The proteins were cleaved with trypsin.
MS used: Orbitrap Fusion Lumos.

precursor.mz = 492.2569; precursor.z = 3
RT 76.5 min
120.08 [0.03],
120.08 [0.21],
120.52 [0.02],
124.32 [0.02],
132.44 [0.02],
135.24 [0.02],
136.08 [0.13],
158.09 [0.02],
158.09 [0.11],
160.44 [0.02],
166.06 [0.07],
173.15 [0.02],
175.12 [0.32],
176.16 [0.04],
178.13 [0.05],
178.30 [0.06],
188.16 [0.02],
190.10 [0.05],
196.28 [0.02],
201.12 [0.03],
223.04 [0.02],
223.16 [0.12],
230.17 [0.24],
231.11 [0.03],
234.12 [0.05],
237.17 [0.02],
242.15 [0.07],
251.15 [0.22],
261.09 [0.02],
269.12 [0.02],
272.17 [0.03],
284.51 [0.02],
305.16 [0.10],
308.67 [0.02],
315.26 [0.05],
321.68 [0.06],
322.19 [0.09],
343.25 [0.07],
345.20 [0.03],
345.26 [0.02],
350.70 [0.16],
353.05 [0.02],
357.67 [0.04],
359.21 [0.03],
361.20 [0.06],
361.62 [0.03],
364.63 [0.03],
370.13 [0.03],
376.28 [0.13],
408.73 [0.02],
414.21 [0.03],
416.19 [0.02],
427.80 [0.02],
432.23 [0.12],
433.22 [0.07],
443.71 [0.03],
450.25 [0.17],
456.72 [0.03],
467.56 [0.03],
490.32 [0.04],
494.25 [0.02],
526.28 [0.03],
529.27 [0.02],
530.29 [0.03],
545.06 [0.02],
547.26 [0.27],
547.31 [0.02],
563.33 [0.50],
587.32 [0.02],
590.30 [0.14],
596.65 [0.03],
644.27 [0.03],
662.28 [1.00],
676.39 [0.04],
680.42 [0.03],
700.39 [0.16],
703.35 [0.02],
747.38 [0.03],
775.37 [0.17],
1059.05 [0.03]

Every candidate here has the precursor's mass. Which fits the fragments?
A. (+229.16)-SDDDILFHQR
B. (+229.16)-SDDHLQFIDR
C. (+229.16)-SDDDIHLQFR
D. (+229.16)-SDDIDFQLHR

C - (+229.16)-SDDDIHLQFR.

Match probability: 0.99
Ion assignments: 120.08 -> F immonium, 158.09 -> y1-NH3, 175.12 -> y1, 223.16 -> int(IH-CO), 230.17 -> tag ion, 242.15 -> int(LQ), 251.15 -> int(IH), 305.16 -> y2-NH3, 322.19 -> y2, 350.70 -> y5(2+), 432.23 -> b2, 433.22 -> y3-NH3, 450.25 -> y3, 456.72 -> b6(2+), 526.28 -> int(HLQF), 547.26 -> b3, 563.33 -> y4, 644.27 -> b4-H2O, 662.28 -> b4, 700.39 -> y5, 775.37 -> b5